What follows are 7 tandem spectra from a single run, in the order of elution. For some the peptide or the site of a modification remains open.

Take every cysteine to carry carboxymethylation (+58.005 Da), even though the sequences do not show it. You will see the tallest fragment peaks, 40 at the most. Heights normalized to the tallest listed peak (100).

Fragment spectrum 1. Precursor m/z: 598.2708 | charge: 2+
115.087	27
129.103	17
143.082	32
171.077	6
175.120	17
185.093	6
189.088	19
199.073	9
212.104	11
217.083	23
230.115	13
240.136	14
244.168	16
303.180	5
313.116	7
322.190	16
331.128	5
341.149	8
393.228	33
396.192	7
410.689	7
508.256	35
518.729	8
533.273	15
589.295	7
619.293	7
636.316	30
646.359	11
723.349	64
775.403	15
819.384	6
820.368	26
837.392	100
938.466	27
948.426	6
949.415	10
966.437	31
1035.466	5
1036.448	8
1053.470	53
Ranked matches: {"AASENSQDAFR": "99%"}
Calculated monoisotopic mass: 1194.5265 Da
Explained intensity: 81%
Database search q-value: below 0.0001
Protein match: DNA-binding protein Ikaros (Ikzf1, Q03267)
Order taken from the database: none
Fragment matches:
| m/z | ion |
|---|---|
| 837.392 | y7 |
| 723.349 | y6 |
| 1053.470 | y9 |
| 508.256 | y4 |
| 393.228 | y3 |
| 143.082 | b2 |
| 966.437 | y8 |
| 636.316 | y5 |
| 115.087 | a2 |
| 820.368 | y7-NH3 |
| 217.083 | SE internal |
| 189.088 | SE-CO internal |
| 175.120 | y1 |
| 322.190 | y2 |
| 230.115 | b3 |
| 212.104 | b3-H2O |
| 949.415 | y8-NH3 |
| 199.073 | SE-H2O internal |
| 1036.448 | y9-NH3 |
| 518.729 | y9-NH3^2 |
| 341.149 | b4-H2O |
| 410.689 | y7-NH3^2 |
| 313.116 | SEN-H2O internal |
| 619.293 | y5-NH3 |
| 948.426 | y8-H2O |
| 819.384 | y7-H2O |
| 1035.466 | y9-H2O |
| 331.128 | SEN internal |
Further peaks fit a co-eluting peptide: EKYEITEQR (2+), giving y2 303.180, y4 533.273, y5 646.359, y6 775.403, y7 938.466

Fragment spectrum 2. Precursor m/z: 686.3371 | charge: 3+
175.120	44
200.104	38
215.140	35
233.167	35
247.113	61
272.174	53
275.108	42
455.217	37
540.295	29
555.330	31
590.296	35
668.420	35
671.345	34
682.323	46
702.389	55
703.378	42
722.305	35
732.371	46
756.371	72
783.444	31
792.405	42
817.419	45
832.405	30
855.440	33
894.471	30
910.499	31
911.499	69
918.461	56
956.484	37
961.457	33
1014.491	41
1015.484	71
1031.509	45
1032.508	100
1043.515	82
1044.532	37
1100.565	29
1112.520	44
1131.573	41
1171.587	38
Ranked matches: {"LCAQLEGLQSTVTDHVER": "99%"}
Calculated monoisotopic mass: 2055.9895 Da
Explained intensity: 31%
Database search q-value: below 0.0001
Protein match: Enhancer of mRNA-decapping protein 4 (Edc4, Q3UJB9)
Order taken from the database: L1-C2, A3-Q4, L5-E6, G7-L8, T13-D14, H15-E17
Fragment matches:
| m/z | ion |
|---|---|
| 1043.515 | y9 |
| 756.371 | y6 |
| 247.113 | a2 |
| 175.120 | y1 |
| 792.405 | y14^2 |
| 275.108 | b2 |
| 1014.491 | b9 |
| 1171.587 | y10 |
| 956.484 | y8 |
| 671.345 | y12^2 |
| 855.440 | y7 |
| 540.295 | y4 |

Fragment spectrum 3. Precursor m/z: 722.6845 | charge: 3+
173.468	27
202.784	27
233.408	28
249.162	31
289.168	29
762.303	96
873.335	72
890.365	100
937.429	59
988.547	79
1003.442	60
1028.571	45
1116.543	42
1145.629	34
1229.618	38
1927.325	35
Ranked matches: {"LYCSEVLAILLQDNDENR": "90%"}
Calculated monoisotopic mass: 2165.0310 Da
Explained intensity: 62%
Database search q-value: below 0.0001
Protein match: Beta-catenin-like protein 1 (Ctnnbl1, Q9CWL8)
Order taken from the database: L1-A8, D13-R18
Fragment matches:
| m/z | ion |
|---|---|
| 890.365 | y7 |
| 762.303 | y6 |
| 873.335 | y7-NH3 |
| 1003.442 | y8 |
| 937.429 | b8 |
| 1116.543 | y9 |
| 1229.618 | y10 |
| 249.162 | a2 |

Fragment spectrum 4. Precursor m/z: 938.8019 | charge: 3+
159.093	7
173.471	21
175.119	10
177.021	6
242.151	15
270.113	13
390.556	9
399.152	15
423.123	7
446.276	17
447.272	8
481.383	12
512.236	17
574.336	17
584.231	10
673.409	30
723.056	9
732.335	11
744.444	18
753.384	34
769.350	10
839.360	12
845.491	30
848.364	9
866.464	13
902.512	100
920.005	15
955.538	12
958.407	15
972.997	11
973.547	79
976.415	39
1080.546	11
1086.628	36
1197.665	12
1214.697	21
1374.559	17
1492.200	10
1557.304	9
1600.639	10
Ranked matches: {"GTEQGEM(ox)VQPGDEILQLAGTAVQGLTR": "90%"}
Calculated monoisotopic mass: 2813.3865 Da
Explained intensity: 72%
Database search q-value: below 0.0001
Protein match: Pro-interleukin-16 (Il16, O54824)
Order taken from the database: G1-V8, P10-E13, G24-T26
Fragment matches:
| m/z | ion |
|---|---|
| 902.512 | y9 |
| 973.547 | y10 |
| 976.415 | b9 |
| 1086.628 | y11 |
| 845.491 | y8 |
| 673.409 | y6 |
| 1214.697 | y12 |
| 744.444 | y7 |
| 512.236 | PGDEI internal |
| 574.336 | y5 |
| 1374.559 | b13 |
| 446.276 | y4 |
| 242.151 | LQ internal |
| 920.005 | y18^2 |
| 399.152 | b4-NH3 |
| 958.407 | b9-H2O |
| 270.113 | b3-H2O |
| 955.538 | y10-H2O |
| 1197.665 | y12-NH3 |
| 584.231 | b6-H2O |
| 175.119 | y1 |
| 848.364 | b8 |

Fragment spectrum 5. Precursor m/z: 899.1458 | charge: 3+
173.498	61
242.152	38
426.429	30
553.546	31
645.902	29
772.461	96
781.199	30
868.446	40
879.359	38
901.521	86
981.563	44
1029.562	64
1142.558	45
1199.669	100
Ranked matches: {"CLPLEETQAVLQLGIEGAPQSLSIK": "60%"}
Fragment matches:
| m/z | ion |
|---|---|
| 1199.669 | y12 |
| 772.461 | y7 |
| 1029.562 | y10 |
| 1142.558 | b10 |
| 242.152 | LQ internal |

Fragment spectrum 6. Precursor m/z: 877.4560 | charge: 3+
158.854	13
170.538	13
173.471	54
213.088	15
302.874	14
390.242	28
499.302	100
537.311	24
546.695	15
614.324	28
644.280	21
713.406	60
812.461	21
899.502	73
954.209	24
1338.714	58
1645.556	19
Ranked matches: {"LYILFPLDCGVPDNLSVVDPNIR": "90%"}
Calculated monoisotopic mass: 2629.3462 Da
Explained intensity: 70%
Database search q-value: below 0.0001
Protein match: Stimulator of interferon genes protein (Sting1, Q3TBT3)
Order taken from the database: L1-I3, L4-V11, P12-L15, P20-R23
Fragment matches:
| m/z | ion |
|---|---|
| 499.302 | y4 |
| 899.502 | y8 |
| 713.406 | y6 |
| 1338.714 | y12 |
| 614.324 | y5 |
| 390.242 | b3 |
| 537.311 | YILF internal |
| 812.461 | y7 |
| 213.088 | PD internal |

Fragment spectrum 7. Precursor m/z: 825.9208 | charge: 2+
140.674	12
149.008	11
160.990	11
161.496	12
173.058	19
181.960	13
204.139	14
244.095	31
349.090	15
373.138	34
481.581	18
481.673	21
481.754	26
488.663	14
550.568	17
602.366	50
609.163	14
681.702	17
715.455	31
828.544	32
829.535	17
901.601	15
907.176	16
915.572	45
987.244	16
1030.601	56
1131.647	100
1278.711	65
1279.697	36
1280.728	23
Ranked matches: {"DEQSHVGAAPALRGSR": "60%"}
Fragment matches:
| m/z | ion |
|---|---|
| 1278.711 | y13 |
| 373.138 | b3 |

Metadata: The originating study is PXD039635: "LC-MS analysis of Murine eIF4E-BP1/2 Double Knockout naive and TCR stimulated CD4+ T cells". Species: Mus musculus. Proteomes of naive CD4+ T cells from eIF4E-BP1/2 double knockout and wild type mice are compared before and after 48 h TCR stimulation. The design tests the effect of loss of the eIF4E-binding proteins and of T cell stimulation. Sorted naive CD4+ T cells lysed in RIPA, run into a stacking gel band, reduced, alkylated, trypsin digested; nanoLC (C18, 3 h gradient) on Orbitrap Fusion, HCD. Recorded for this sample: material: CD4+ T cells. Peptides were produced with trypsin as the protease. Instrument of acquisition: Orbitrap Fusion.